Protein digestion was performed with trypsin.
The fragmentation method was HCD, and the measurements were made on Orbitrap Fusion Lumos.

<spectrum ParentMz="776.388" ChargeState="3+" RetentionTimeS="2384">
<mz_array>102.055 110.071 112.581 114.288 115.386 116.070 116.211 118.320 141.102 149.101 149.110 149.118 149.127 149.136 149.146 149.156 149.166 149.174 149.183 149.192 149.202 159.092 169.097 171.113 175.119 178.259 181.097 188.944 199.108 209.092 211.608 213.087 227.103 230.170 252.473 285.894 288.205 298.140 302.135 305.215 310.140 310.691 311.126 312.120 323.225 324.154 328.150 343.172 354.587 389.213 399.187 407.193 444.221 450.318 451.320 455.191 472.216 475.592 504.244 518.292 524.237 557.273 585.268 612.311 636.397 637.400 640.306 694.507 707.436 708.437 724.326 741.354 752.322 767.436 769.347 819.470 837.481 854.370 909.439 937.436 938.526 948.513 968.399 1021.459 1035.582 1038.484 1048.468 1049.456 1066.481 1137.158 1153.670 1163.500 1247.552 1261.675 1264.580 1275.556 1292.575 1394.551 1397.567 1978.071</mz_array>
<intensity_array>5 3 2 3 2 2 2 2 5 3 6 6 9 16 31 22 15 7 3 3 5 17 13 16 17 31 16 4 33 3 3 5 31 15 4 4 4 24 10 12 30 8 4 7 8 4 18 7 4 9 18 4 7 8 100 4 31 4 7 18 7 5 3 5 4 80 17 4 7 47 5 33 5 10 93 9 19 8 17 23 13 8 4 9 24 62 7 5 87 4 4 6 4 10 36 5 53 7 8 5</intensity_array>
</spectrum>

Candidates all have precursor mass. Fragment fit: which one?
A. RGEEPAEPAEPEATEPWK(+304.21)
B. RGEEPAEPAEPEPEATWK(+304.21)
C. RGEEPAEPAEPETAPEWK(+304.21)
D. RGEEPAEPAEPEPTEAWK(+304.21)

The answer is RGEEPAEPAEPEPTEAWK(+304.21), option D.

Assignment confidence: 0.99
Marked peaks:
y1	451.320
y2	637.400
y3	708.437
y4	837.481
y5	938.526
y6	1035.582
y6++	518.292
y8	1261.675
b3	343.172
b4	472.216
b6	640.306
b7	769.347
b9	937.436
b10	1066.481
b12	1292.575
y2-NH3++	310.691
y4-H2O	819.470
b4-NH3	455.191
b7-NH3	752.322
b10-H2O	1048.468
b10-NH3	1049.456
b12-NH3	1275.556
a4	444.221
a6	612.311
a7	741.354
a9	909.439
a10	1038.484
a12	1264.580
internal-PA-CO	141.102
internal-PA	169.097
internal-PT-CO	171.113
internal-PT-H2O	181.097
internal-PT	199.108
internal-EP-H2O	209.092
internal-EP	227.103
internal-EPA	298.140
internal-TEA	302.135
internal-EPT-H2O	310.140
internal-PEP	324.154
internal-EPT	328.150
internal-PTEA	399.187
internal-PAEPE	524.237
internal-PTEAW	585.268
imm(E)	102.055
imm(W)	159.092
whole tag	305.215